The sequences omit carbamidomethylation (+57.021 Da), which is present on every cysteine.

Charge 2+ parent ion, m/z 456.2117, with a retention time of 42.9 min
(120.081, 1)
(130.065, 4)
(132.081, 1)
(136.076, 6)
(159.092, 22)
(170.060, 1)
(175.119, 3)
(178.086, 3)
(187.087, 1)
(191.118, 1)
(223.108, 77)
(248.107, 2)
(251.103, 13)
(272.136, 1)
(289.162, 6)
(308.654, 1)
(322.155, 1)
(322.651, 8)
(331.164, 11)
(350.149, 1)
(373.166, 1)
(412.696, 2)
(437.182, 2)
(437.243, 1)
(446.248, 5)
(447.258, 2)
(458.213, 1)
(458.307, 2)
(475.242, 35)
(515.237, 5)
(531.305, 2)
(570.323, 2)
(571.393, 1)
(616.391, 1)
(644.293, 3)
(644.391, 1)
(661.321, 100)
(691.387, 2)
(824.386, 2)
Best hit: SYWWNR - 0.98
Mods: none
Calculated monoisotopic mass: 910.4086 Da
Matched intensity: 88%
Cleavages seen: 5 of 5
Protein's organism: Homo sapiens
Labelled peaks:
  661.32 y4+
  223.11 a2+
  475.24 y3+
  159.09 immonium W
  251.10 b2+
  331.16 y4++
  322.65 y4-NH3++
  136.08 immonium Y
  289.16 y2+
  175.12 y1+
  644.29 y4-NH3+
  412.70 y5++
  437.18 b3+
  824.39 y5+
  272.14 y2-NH3+
  458.21 y3-NH3+
  373.17 internal WW
  350.15 internal YW
  322.16 internal YW-CO

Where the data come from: Species sampled: Homo sapiens. Acquired with HCD fragmentation.